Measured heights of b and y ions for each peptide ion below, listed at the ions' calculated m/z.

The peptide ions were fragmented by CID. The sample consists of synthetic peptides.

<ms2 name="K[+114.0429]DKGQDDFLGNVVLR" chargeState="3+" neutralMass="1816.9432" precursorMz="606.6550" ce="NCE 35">
<productMz>175.119 243.674 288.203 358.172 385.748 387.271 393.691 451.204 459.282 486.340 516.795 524.738 574.309 581.280 600.383 657.404 666.849 671.347 716.347 730.896 765.881 770.488 786.374 788.410 822.423 901.401 917.557 1032.584 1048.469</productMz>
<relInt>10 10 50 30 60 230 30 130 40 100 100 500 10 919 110 999 110 40 360 20 120 260 30 10 70 60 40 10 70</relInt>
<label>"y1" "y4 2+" "y2" "b2" "y7 2+" "y3" "b6 2+" "b7 2+" "y8 2+" "y4" "y9 2+" "b8 2+" "y10 2+" "b9 2+" "y5" "y6" "y12 2+" "b5" "b12 2+" "y13 2+" "b13 2+" "y7" "b6" "y14 2+" "b14 2+" "b7" "y8" "y9" "b8"</label>
</ms2>

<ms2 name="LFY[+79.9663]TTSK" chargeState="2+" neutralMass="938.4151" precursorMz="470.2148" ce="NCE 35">
<productMz>147.113 234.145 261.160 335.193 413.673 436.240 504.189 679.270 793.317 826.338</productMz>
<relInt>10 40 140 20 80 60 60 999 20 220</relInt>
<label>"y1" "y2" "b2" "y3" "y6 2+" "y4" "b3" "y5" "b6" "y6"</label>
</ms2>

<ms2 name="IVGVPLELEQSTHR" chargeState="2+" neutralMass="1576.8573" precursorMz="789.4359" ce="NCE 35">
<productMz>270.181 312.178 369.250 413.226 500.258 579.386 605.315 628.316 654.849 683.360 702.380 708.429 732.894 757.359 821.513 870.443 950.556 999.485 1078.614 1112.569 1209.622 1365.712 1403.753</productMz>
<relInt>60 30 80 20 50 30 749 90 60 460 30 50 190 140 20 100 20 60 40 40 999 50 30</relInt>
<label>"b3" "y2" "b4" "y3" "y4" "b6" "y10 2+" "y5" "y11 2+" "y12 2+" "b13 2+" "b7" "y13 2+" "y6" "b8" "y7" "b9" "y8" "b10" "y9" "y10" "y12" "b13"</label>
</ms2>

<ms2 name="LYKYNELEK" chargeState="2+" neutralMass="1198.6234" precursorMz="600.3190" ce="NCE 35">
<productMz>276.155 277.155 389.239 405.250 406.203 462.245 518.282 527.266 543.777 568.313 632.325 682.356 795.388 811.398 923.483 924.483 1053.525 1086.547</productMz>
<relInt>40 100 100 40 10 999 60 60 410 280 250 20 999 80 779 350 130 60</relInt>
<label>"y2" "b2" "y3" "b3" "b6 2+" "y7 2+" "y4" "b8 2+" "y8 2+" "b4" "y5" "b5" "y6" "b6" "y7" "b7" "b8" "y8"</label>
</ms2>

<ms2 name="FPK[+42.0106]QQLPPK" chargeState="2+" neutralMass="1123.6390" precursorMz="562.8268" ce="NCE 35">
<productMz>244.166 245.128 336.179 341.218 355.713 392.721 415.234 441.248 454.302 489.293 489.774 543.293 582.361 671.351 710.420 784.435 880.525 881.488 977.578 978.541</productMz>
<relInt>160 60 30 999 20 30 220 150 70 779 160 60 50 70 160 689 210 120 20 20</relInt>
<label>"y2" "b2" "b5 2+" "y3" "y6 2+" "b6 2+" "b3" "b7 2+" "y4" "y8 2+" "b8 2+" "b4" "y5" "b5" "y6" "b6" "y7" "b7" "y8" "b8"</label>
</ms2>

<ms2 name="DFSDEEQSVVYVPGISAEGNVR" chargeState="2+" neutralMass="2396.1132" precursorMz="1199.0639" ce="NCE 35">
<productMz>445.252 645.331 732.363 851.305 938.337 999.522 1037.406 1098.590 1136.474 1141.550 1261.654 1299.538 1360.722 1398.606 1459.790 1546.822 1665.764</productMz>
<relInt>10 10 80 20 10 999 60 190 90 10 170 90 130 320 10 20 30</relInt>
<label>"y4" "y6" "y7" "b7" "b8" "y10" "b9" "y11" "b10" "y21 2+" "y12" "b11" "y13" "b12" "y14" "y15" "b15"</label>
</ms2>

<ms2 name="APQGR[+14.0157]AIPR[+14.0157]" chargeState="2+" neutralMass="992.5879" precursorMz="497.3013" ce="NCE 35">
<productMz>169.097 189.135 262.651 286.187 297.156 320.716 349.227 354.177 354.711 399.271 403.238 413.256 461.783 470.309 524.294 595.331 640.425 697.447 708.415 805.468 825.505</productMz>
<relInt>30 190 10 350 20 20 120 70 20 170 50 380 110 559 80 90 10 30 999 180 20</relInt>
<label>"b2" "y1" "b5 2+" "y2" "b3" "y5 2+" "y6 2+" "b4" "b7 2+" "y3" "b8 2+" "y7 2+" "y8 2+" "y4" "b5" "b6" "y5" "y6" "b7" "b8" "y7"</label>
</ms2>

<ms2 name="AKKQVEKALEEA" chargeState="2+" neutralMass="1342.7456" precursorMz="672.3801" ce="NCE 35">
<productMz>200.139 328.234 330.682 348.140 406.753 442.272 456.293 461.224 498.814 532.261 555.361 563.335 572.814 627.856 636.862 660.356 684.404 789.399 812.499 883.536 888.467 996.620 1016.526 1125.663 1144.621</productMz>
<relInt>30 20 40 40 10 30 80 50 60 30 160 270 360 999 80 180 40 110 100 110 120 170 100 80 70</relInt>
<label>"b2" "b3" "y6 2+" "y3" "b7 2+" "b8 2+" "b4" "y4" "b9 2+" "y5" "b5" "b10 2+" "y10 2+" "b11 2+" "y11 2+" "y6" "b6" "y7" "b7" "b8" "y8" "b9" "y9" "b10" "y10"</label>
</ms2>

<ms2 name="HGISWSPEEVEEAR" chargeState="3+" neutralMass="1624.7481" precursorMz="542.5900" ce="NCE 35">
<productMz>175.119 246.156 302.158 334.661 366.680 375.199 383.188 395.204 447.709 479.727 504.241 512.230 523.243 561.764 581.283 603.310 626.286 668.315 690.807 726.326 732.352 861.395 894.410 958.448 1023.453</productMz>
<relInt>20 60 40 50 40 120 20 20 100 999 420 210 100 380 100 210 180 669 130 90 140 40 50 80 110</relInt>
<label>"y1" "y2" "y5 2+" "b6 2+" "y6 2+" "y3" "b7 2+" "b4" "b8 2+" "y8 2+" "y4" "b9 2+" "y9 2+" "b10 2+" "b5" "y5" "b11 2+" "b6" "b12 2+" "b13 2+" "y6" "y7" "b8" "y8" "b9"</label>
</ms2>

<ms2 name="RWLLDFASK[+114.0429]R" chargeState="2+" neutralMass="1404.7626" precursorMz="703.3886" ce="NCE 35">
<productMz>343.188 416.229 417.257 456.272 475.756 504.289 569.356 575.326 616.333 625.338 684.383 722.394 831.451 837.421 902.488 950.505 989.520 1063.589 1231.658 1249.669</productMz>
<relInt>20 10 30 20 10 40 80 30 50 30 999 899 50 70 70 40 40 60 60 150</relInt>
<label>"b2" "b6 2+" "y2" "b3" "y7 2+" "y3" "b4" "y4" "b9 2+" "y9 2+" "b5" "y5" "b6" "y6" "b7" "y7" "b8" "y8" "b9" "y9"</label>
</ms2>

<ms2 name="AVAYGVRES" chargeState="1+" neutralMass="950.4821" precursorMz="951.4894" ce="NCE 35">
<productMz>391.194 405.213 462.235 490.262 547.283 561.303 710.347 717.404 781.384 846.447 880.452</productMz>
<relInt>90 30 130 40 80 140 130 729 120 999 10</relInt>
<label>"y3" "b4" "b5" "y4" "y5" "b6" "y6" "b7" "y7" "b8" "y8"</label>
</ms2>

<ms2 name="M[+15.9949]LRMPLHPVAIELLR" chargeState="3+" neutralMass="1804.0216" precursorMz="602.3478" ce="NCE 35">
<productMz>175.119 261.127 288.203 323.164 379.706 401.287 417.228 448.236 455.790 496.762 524.319 530.330 546.296 548.268 580.861 581.815 629.388 638.357 643.414 645.321 694.908 702.878 714.451 758.405 759.420 772.958 813.519 815.962 829.500 895.464 910.572</productMz>
<relInt>10 20 30 10 20 80 50 629 599 40 110 130 240 60 739 430 20 30 160 20 70 130 669 609 340 10 160 40 20 699 999</relInt>
<label>"y1" "b2" "y2" "b5 2+" "b6 2+" "y3" "b3" "b7 2+" "y8 2+" "b8 2+" "y9 2+" "y4" "b9 2+" "b4" "y10 2+" "b10 2+" "y11 2+" "b11 2+" "y5" "b5" "y12 2+" "b12 2+" "y6" "b6" "b13 2+" "y13 2+" "y7" "b14 2+" "y14 2+" "b7" "y8"</label>
</ms2>

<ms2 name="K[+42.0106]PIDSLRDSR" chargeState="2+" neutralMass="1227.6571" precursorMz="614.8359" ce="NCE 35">
<productMz>262.151 268.166 367.201 377.178 381.250 424.715 481.257 496.277 529.783 733.395 848.422 852.494 967.521 1054.553</productMz>
<relInt>579 20 50 20 40 60 30 170 30 190 30 20 999 30</relInt>
<label>"y2" "b2" "y6 2+" "y3" "b3" "y7 2+" "y8 2+" "b4" "y9 2+" "y6" "y7" "b7" "b8" "b9"</label>
</ms2>